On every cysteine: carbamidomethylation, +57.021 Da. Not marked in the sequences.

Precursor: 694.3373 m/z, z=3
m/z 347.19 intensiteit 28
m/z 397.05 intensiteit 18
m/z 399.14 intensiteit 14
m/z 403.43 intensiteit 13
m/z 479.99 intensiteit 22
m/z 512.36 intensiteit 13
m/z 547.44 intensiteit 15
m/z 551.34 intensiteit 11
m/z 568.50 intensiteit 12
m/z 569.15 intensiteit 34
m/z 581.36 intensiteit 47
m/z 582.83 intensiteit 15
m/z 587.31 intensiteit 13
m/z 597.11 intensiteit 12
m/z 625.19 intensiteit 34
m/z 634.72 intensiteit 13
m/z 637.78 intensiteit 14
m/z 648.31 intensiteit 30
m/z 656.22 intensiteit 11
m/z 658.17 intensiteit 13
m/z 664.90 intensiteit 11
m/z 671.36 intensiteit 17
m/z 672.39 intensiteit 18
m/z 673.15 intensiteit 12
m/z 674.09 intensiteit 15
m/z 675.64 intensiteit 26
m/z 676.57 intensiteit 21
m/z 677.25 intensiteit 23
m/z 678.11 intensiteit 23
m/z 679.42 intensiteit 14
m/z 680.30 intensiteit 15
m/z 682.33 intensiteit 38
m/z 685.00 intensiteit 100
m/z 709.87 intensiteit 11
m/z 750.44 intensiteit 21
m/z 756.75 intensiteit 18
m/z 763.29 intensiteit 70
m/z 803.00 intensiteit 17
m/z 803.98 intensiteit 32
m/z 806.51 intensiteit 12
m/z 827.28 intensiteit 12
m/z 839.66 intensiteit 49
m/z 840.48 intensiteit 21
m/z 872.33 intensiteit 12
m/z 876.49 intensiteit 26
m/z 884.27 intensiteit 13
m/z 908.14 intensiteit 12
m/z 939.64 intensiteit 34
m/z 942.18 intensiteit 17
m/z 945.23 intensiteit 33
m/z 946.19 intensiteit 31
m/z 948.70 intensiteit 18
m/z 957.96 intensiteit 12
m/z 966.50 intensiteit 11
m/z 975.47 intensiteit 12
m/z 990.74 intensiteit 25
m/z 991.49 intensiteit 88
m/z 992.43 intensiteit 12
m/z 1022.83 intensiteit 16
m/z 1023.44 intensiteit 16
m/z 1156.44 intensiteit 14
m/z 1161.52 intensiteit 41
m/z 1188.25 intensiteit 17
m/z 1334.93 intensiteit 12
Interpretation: IAEAAICYTGDINDPTQTK (90%)
Modified residues: only the fixed ones
Calculated monoisotopic mass: 2079.9783 Da
Error: +5.7 ppm
Intensity explained: 11%
Bonds covered: 4 of 18
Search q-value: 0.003
From protein: Pyruvate carboxylase (C8U37_10548, A0A2T5IMW3)
Position in protein: 665-683
Protein's organism: Trichococcus patagoniensis
Residues whose order the peaks leave open: I1-E3, A4-I6, Y8-P15, T16-K19
Marked peaks: 677.25 (y12^2) | 756.75 (y13^2 +C) | 884.27 (y16^2 +AAI) | 569.15 (b6) | 803.00 (b15^2) | 671.36 (y6-H2O) | 672.39 (y6-NH3) | 551.34 (b6-H2O) | 975.47 (b9-H2O or y18-H2O^2)

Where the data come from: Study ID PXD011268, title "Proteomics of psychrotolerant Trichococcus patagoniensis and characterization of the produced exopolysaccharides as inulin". Source species: Trichococcus patagoniensis. Proteolysis: trypsin. The instrument in this experiment was LTQ Orbitrap; ions were fragmented by CID. Fragment m/z values are accurate only to about 0.5.